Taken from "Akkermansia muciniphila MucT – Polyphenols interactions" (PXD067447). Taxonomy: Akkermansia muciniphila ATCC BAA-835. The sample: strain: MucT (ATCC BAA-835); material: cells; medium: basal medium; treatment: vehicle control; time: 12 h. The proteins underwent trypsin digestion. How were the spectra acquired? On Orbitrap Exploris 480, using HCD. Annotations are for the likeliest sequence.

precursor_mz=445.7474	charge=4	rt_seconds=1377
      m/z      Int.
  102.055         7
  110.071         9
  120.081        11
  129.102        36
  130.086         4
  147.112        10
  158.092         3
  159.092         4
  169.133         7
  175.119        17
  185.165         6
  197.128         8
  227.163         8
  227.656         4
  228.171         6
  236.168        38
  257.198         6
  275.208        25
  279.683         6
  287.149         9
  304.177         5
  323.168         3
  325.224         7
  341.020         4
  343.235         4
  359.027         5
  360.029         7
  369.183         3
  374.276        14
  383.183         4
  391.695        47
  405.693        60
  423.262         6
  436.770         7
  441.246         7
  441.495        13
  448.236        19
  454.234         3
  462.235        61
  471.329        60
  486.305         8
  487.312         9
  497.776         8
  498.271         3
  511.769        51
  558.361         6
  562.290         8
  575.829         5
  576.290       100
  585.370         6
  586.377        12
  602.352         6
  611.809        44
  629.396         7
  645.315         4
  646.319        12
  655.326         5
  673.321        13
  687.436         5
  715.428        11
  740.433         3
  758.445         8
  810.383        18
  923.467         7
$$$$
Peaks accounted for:
| m/z | ion |
|---|---|
| 147.112 | y1 |
| 275.208 | y2 |
| 374.276 | y3 |
| 471.329 | y4 |
| 236.168 | y4^2 |
| 558.361 | y5 |
| 279.683 | y5^2 |
| 629.396 | y6 |
| 758.445 | y7 |
| 673.321 | b5 |
| 810.383 | b6 |
| 405.693 | b6^2 |
| 923.467 | b7 |
| 462.235 | b7^2 |
| 511.769 | b8^2 |
| 576.290 | b9^2 |
| 611.809 | b10^2 |
| 655.326 | b11^2 |
| 129.102 | y1-18 |
| 130.086 | y1-17 |
| 257.198 | y2-18 |
| 227.656 | y4-17^2 |
| 740.433 | y7-18 |
| 646.319 | b11-18^2 |
| 441.246 | prec-18^4 |
| 169.133 | internal-PV-28 |
| 197.128 | internal-PV |
| 228.171 | internal-VK |
| 325.224 | internal-PVK |
| 102.055 | E immonium |
| 110.071 | H immonium |
| 159.092 | W immonium |
| 441.495 | prec-18^4 13C |
ID: SRWGWHLVEASPVKK (prob. 75%); alternatively SRWGWHIVEASPVKK (prob. 20%)
I/L variants: identical fragment masses.
Precursor neutral mass: 1778.960 Da